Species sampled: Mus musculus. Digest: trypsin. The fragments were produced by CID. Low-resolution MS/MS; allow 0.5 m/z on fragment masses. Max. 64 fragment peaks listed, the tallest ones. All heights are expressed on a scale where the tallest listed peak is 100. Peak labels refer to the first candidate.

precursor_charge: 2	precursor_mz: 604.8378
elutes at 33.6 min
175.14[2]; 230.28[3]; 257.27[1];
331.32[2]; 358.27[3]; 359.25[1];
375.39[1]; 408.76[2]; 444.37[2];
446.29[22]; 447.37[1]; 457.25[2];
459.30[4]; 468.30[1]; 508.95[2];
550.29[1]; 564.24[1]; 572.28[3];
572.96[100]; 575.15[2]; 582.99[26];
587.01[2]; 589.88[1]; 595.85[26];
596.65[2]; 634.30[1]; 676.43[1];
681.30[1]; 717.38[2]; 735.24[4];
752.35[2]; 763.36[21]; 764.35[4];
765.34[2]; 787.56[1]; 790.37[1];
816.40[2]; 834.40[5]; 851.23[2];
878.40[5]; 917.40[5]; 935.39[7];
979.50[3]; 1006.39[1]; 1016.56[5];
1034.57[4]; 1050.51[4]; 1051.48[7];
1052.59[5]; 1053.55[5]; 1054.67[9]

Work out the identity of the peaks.
595.85 p-H2O^2 | 446.29 b2 | 763.36 y7 | 935.39 b7 | 917.40 b7-H2O | 834.40 b6 | 878.40 y8 | 1016.56 b8-H2O | 1034.57 b8 | 735.24 b5 | 764.35 y7+i | 358.27 y3-NH3 | 331.32 b1 | 816.40 b6-H2O | 447.37 b2+i

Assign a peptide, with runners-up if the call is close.
  (+229.16)-TDSTTVTVR (confident, 99%)

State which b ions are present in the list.
b1, b2, b5, b6, b7 and b8.

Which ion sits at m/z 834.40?
You are looking at b6 at m/z 834.40, which corresponds to the first 6 residues (TDSTTV), charge 1+.

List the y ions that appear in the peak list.
y7 and y8.

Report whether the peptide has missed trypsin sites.
There are none.